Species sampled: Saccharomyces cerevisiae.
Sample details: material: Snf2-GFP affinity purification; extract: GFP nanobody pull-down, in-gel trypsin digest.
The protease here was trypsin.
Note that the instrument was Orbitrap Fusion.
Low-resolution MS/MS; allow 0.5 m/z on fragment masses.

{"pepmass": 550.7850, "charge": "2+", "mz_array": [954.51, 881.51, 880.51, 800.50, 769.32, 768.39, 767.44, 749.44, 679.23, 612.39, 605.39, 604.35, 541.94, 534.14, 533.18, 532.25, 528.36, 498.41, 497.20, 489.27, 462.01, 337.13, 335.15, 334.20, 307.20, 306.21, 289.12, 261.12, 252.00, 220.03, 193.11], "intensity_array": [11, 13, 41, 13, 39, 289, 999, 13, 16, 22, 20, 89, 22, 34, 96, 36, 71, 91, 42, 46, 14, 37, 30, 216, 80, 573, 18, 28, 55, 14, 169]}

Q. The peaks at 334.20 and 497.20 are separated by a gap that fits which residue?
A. The residue matching the gap of 163.00 is tyrosine (Y), residue mass 163.06.

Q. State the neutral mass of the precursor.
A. The m/z less the proton mass (1.00728), all multiplied by 2, is 1099.555 Da.

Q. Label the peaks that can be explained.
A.
m/z 193.11: a1
m/z 306.21: a2
m/z 334.20: b2
m/z 489.27: y4
m/z 497.20: b3
m/z 541.94: p-H2O 2+
m/z 604.35: y5
m/z 605.39: y5 iso1
m/z 612.39: b4
m/z 749.44: y6-H2O
m/z 767.44: y6
m/z 768.39: y6 iso1
m/z 880.51: y7
m/z 881.51: y7 iso1
m/z 954.51: b7

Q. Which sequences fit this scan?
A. (+57.02)-YLYDTQLK, 85%

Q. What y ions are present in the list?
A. y4, y5, y6 and y7.

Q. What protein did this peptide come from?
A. Actin-related protein 7 (ARP7, Q12406), residues 89 to 96.

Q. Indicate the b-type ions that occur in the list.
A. b2, b3, b4 and b7.